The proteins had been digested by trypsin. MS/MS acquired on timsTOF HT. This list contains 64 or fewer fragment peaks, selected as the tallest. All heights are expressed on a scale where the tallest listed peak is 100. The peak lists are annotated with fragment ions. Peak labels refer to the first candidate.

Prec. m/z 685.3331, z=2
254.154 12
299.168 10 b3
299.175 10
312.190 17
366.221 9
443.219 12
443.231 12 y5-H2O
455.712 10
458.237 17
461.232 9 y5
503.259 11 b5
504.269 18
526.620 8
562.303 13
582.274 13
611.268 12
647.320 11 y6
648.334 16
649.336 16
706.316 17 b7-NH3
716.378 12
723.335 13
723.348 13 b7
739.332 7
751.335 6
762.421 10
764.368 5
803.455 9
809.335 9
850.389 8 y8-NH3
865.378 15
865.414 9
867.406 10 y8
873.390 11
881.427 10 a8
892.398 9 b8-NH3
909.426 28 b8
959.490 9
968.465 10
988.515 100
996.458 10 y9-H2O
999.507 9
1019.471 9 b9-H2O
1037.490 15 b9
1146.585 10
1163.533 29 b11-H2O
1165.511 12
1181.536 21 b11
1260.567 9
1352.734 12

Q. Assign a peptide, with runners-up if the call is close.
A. NAIGFYGWQSGLG (99%)

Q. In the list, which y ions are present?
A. y5, y6 and y8.

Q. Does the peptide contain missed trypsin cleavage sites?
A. None.

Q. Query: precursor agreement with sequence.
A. The error is +3.9 ppm, given a calculated m/z of 685.3304.